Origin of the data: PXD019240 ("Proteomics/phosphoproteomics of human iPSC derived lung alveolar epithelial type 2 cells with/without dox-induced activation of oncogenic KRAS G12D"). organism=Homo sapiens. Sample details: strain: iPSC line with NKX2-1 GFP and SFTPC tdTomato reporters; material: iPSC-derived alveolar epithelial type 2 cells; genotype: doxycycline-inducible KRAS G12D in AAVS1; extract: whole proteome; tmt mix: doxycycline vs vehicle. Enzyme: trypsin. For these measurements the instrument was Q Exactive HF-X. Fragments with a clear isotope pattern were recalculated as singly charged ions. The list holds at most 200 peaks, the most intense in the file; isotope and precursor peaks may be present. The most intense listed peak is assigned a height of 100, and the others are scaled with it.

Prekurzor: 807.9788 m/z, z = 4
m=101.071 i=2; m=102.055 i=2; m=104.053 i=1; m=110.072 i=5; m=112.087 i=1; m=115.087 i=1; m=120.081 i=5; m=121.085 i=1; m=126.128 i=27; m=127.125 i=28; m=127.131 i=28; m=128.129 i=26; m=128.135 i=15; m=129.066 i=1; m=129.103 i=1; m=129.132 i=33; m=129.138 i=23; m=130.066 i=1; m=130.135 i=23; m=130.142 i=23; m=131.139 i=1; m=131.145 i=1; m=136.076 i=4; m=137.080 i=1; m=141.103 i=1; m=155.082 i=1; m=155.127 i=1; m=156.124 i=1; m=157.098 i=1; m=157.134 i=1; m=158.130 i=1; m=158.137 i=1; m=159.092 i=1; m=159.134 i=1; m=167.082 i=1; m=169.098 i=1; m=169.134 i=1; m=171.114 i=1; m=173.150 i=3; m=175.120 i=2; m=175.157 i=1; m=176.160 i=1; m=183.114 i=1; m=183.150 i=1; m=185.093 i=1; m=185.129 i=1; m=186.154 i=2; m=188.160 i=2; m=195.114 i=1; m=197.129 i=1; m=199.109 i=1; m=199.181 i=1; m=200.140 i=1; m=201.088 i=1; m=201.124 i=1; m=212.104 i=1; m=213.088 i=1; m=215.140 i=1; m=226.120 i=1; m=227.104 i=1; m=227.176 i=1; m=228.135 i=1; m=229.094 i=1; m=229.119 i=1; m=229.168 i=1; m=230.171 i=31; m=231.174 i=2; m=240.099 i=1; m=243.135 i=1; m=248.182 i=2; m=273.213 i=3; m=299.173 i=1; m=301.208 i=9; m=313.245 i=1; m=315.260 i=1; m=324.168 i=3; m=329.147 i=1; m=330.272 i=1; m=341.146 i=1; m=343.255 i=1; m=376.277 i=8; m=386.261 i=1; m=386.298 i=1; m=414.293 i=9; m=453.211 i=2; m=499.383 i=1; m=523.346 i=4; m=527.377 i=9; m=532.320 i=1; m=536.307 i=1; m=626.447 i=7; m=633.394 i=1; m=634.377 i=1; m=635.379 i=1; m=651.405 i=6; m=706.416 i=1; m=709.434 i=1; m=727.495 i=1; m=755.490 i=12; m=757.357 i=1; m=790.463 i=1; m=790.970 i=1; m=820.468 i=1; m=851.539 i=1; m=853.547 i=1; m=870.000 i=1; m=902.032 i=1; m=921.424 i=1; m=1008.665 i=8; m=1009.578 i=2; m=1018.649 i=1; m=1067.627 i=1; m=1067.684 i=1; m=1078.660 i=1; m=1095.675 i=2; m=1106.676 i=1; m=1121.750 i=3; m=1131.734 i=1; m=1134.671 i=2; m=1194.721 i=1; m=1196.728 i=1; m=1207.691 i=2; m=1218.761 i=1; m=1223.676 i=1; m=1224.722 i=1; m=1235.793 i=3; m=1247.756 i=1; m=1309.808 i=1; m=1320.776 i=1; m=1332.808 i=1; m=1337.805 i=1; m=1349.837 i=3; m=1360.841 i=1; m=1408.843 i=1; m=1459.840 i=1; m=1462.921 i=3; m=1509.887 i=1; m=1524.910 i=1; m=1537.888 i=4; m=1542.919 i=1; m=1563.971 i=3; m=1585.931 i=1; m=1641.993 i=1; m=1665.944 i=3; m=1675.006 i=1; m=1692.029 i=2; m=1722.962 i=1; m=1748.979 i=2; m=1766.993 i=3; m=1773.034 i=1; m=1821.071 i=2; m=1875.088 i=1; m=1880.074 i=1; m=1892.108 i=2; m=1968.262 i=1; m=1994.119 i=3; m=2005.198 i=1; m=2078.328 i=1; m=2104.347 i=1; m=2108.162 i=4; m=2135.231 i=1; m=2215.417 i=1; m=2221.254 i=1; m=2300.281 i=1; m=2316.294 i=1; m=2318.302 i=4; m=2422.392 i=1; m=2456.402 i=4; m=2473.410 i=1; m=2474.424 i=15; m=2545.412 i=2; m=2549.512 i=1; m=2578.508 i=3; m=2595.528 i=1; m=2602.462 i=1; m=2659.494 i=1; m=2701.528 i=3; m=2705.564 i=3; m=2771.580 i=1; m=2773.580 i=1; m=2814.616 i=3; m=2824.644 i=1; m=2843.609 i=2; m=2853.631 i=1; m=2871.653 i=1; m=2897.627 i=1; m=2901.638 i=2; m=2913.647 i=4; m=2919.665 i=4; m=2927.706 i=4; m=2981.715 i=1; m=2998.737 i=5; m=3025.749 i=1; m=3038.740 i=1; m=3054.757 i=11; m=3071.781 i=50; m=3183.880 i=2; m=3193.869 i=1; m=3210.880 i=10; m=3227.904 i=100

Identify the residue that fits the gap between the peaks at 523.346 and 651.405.
That is a gap of 128.059, so it matches glutamine (Q) (residue mass 128.059).

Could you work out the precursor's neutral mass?
3227.886 Da, i.e. (m/z − 1.00728) × 4.

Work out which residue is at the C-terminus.
Residue: lysine (K).

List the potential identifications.
(+229.16)-ALIVEPSRELAEQTLNNIK(+229.16)QFK(+229.16)
How sure: 0.99

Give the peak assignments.
101.071 imm. Q, 102.055 imm. E, 112.087 imm. R-NH3, 120.081 imm. F, 121.085 imm. F isotope, 126.128 reporter, 127.125 reporter, 127.131 reporter, 128.129 reporter, 128.135 reporter, 129.132 reporter, 129.138 reporter, 130.135 reporter, 130.142 reporter, 131.139 reporter, 131.145 reporter, 230.171 tag ion, 231.174 tag ion isotope, 273.213 a1, 301.208 b1, 329.147 internal-AEQ, 376.277 y1, 386.298 a2, 414.293 b2, 499.383 a3, 523.346 y2, 527.377 b3, 626.447 b4, 633.394 y3-H2O, 634.377 y3-NH3, 651.405 y3, 727.495 a5, 755.490 b5, 902.032 y11-H2O++, 1008.665 y4, 1067.627 y14++, 1067.684 a8, 1078.660 b8-NH3, 1095.675 b8, 1121.750 y5, 1196.728 a9, 1207.691 b9-NH3, 1218.761 y6-NH3, 1224.722 b9, 1235.793 y6, 1309.808 a10, 1320.776 b10-NH3, 1332.808 y7-NH3, 1337.805 b10, 1349.837 y7, 1408.843 b11, 1462.921 y8, 1509.887 a12, 1537.888 b12, 1563.971 y9, 1665.944 b13, 1675.006 y10-NH3, 1692.029 y10, 1748.979 b14-H2O, 1766.993 b14, 1821.071 y11, 1875.088 y12-NH3, 1880.074 b15, 1892.108 y12, 1994.119 b16, 2005.198 y13, 2108.162 b17, 2221.254 b18, 2456.402 y17-H2O, 2474.424 y17, 2578.508 b19, 2853.631 b21

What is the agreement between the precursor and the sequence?
A theoretical m/z of 807.9785 puts the error at +0.3 ppm.